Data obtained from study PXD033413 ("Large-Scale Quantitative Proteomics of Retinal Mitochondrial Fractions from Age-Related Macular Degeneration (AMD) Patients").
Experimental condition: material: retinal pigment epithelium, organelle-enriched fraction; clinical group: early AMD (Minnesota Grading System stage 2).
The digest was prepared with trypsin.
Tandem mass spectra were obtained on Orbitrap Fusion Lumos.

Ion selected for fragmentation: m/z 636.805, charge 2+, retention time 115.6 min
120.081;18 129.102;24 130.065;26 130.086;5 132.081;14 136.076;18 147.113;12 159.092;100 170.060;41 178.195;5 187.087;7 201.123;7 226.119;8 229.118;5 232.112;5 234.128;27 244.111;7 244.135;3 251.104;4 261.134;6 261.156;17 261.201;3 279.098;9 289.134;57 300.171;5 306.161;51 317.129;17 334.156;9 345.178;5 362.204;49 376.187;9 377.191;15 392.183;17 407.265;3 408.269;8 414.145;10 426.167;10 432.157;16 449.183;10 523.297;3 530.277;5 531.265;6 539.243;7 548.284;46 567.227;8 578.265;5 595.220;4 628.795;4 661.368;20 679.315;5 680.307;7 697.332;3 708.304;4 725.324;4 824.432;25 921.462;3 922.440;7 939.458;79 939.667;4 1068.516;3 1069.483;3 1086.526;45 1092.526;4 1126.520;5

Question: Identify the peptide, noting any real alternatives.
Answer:
#1 WFDYLWTNK (almost certain, 99%)

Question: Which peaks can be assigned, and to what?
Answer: imm. W 159.092 | y7 939.458 | a2 306.161 | y3 362.204 | y4 548.284 | y8 1086.526 | y6 824.432 | y1-H2O 129.102 | y5 661.368 | imm. F 120.081 | imm. Y 136.076 | int(DYL) 392.183 | y2 261.156 | y1 147.113 | b3 449.183 | int(FDY) 426.167 | int(DY) 279.098 | b2 334.156 | y7-NH3 922.440 | y4-H2O 530.277 | y1-NH3 130.086 | y3-NH3 345.178 | int(DYLW) 578.265 | int(LW) 300.171 | int(DY-CO) 251.104 | b5 725.324 | y8-H2O 1068.516 | a5 697.332

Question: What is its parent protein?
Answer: Cyclic nucleotide-gated channel alpha-1 (CNGA1, P29973), residues 433 to 441; the same sequence is also encoded elsewhere (other genes: 1).

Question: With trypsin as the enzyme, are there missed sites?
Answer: No, none.

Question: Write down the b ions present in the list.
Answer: b2, b3 and b5.